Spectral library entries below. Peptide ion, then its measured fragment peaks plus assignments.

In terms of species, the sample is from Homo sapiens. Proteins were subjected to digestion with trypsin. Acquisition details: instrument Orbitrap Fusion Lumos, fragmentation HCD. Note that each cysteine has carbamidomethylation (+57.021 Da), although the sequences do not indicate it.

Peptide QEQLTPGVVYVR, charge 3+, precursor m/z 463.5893
130.086 = 1000
136.076 = 936 Imm-Y
667.341 = 794
260.197 = 783
147.113 = 730
536.320 = 706 y(4)
233.129 = 601
437.251 = 593 y(3)
692.409 = 564 y(6)
175.108 = 546
789.462 = 527 y(7)
212.103 = 500
280.130 = 500
830.404 = 480
747.335 = 450
768.362 = 449
545.257 = 436
129.102 = 412
205.097 = 359
524.225 = 350
829.478 = 340
263.103 = 334
503.283 = 312
157.097 = 296
203.103 = 295
715.436 = 295
120.081 = 277
698.333 = 273
616.367 = 270
698.824 = 264
175.119 = 260 y(1)
512.578 = 256
369.141 = 238 b(3)-NH3
386.168 = 231 b(3)
395.235 = 229 y(7)++
566.294 = 227
719.836 = 225
157.134 = 223
419.226 = 212 int GVVY
142.050 = 211
381.214 = 211
676.322 = 210
185.129 = 207
155.082 = 207
361.027 = 202
475.225 = 199
300.156 = 198
311.172 = 195
635.388 = 195 y(5)
178.253 = 194
261.124 = 190
299.172 = 188
390.199 = 183
318.181 = 182
177.102 = 178
544.929 = 178
183.149 = 174
455.227 = 172
711.339 = 167
431.087 = 156
531.245 = 152
112.076 = 142
274.188 = 142 y(2)
379.234 = 140
Assignment confidence: near certain